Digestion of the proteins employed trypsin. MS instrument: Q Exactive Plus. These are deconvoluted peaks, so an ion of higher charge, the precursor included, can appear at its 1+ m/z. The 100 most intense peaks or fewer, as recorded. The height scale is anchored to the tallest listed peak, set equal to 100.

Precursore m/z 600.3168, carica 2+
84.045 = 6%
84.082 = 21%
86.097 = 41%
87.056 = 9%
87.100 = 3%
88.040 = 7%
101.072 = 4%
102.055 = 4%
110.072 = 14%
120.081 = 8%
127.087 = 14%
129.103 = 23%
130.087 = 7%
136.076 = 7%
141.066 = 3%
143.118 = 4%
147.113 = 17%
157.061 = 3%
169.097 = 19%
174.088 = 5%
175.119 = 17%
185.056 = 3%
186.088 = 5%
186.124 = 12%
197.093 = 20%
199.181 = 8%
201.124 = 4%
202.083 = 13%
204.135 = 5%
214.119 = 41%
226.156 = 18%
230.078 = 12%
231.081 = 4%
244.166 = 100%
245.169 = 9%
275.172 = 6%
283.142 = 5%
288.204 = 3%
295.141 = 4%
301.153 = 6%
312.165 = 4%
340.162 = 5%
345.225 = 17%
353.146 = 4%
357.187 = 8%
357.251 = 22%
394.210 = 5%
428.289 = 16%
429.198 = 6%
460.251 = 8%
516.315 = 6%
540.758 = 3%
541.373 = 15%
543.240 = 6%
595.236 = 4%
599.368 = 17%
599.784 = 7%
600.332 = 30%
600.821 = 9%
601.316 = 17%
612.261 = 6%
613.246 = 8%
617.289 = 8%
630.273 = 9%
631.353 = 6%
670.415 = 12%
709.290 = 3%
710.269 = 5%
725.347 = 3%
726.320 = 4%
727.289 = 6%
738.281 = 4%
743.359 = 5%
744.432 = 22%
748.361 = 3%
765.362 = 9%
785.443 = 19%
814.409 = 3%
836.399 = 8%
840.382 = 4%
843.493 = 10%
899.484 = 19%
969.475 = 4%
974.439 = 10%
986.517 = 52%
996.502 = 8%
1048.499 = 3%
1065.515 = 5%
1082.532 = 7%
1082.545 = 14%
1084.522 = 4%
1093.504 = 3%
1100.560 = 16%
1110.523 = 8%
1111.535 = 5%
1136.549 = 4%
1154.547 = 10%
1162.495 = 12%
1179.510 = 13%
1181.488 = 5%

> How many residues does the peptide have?
It contains 11 residues.

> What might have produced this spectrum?
VNSNDELALPK (0.99)

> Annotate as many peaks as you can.
y1: 147.11
y2: 244.17
y3: 357.25
y4: 428.29
y5: 541.37
y6: 670.42
y7: 785.44
y8: 899.48
y9: 986.52
y10: 1100.56
b2: 214.12
b3: 301.15
y1-H2O: 129.10
y1-NH3: 130.09
y2-H2O: 226.16
y10-H2O: 1082.55
b2-NH3: 197.09
b3-H2O: 283.14
a2: 186.12
int. NS-CO: 174.09
int. NS: 202.08
int. ND: 230.08
int. DELA: 429.20
immonium E-H2O: 84.05
immonium K-NH3: 84.08
immonium L/I: 86.10
immonium N: 87.06
immonium D: 88.04
immonium E: 102.06
immonium L/I iso1: 87.10
int. ND iso1: 231.08
y2 iso1: 245.17